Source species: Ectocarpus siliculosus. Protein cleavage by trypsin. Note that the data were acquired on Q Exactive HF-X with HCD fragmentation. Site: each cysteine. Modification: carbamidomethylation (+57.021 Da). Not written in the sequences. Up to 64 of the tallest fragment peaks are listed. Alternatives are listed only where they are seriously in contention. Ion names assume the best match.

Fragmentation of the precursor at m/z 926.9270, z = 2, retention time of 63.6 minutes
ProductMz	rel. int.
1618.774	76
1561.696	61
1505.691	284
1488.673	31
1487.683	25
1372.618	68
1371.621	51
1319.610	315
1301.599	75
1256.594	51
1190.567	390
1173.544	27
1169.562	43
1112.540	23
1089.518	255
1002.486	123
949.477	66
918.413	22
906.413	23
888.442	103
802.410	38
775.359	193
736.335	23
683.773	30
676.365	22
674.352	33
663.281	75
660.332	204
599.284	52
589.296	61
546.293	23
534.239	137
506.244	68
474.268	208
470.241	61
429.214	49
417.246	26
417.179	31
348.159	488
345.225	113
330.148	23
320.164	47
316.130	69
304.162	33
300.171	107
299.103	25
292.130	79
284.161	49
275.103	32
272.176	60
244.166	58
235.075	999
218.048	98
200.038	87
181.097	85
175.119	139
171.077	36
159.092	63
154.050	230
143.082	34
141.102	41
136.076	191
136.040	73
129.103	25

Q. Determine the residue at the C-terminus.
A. Arginine [R].

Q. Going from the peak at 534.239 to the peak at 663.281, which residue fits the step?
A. Taking the difference yields 129.042, in agreement with glutamate (E), residue mass 129.043.

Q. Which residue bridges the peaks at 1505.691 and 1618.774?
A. The residue mass of leucine or isoleucine (L/I) is 113.084, which matches the gap of 113.083.

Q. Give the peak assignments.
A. 175.119 = y1, 345.225 = y3, 474.268 = y4, 589.296 = y5, 660.332 = y6, 775.359 = y7, 888.442 = y8, 1002.486 = y9, 1089.518 = y10, 1190.567 = y11, 1319.610 = y12, 1505.691 = y13, 1618.774 = y14, 235.075 = b2, 348.159 = b3, 534.239 = b4, 663.281 = b5, 1173.544 = y11-NH3, 1301.599 = y12-H2O, 1487.683 = y13-H2O, 1488.673 = y13-NH3, 171.077 = b2-CH4SO, 284.161 = b3-CH4SO, 330.148 = b3-H2O, 470.241 = b4-CH4SO, 599.284 = b5-CH4SO, 320.164 = a3, 506.244 = a4, 918.413 = parent-NH3 2+, 272.176 = IW-CO internal, 300.171 = IW internal, 316.130 = WE internal, 417.179 = WET internal, 429.214 = IWE internal, 159.092 = Imm-W

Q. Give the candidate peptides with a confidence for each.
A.
  SM[+15.9949]IWETSNLDADEGIR: firm

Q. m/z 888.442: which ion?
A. Ion y8 is the peak at m/z 888.442: the last 8 residues (LDADEGIR), charge 1+.

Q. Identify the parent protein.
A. Citrate synthase (Esi_0292_0040, D8LKC6), residues 73 to 88.

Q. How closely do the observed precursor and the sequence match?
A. Error +4.6 ppm vs. calculated m/z 926.9227.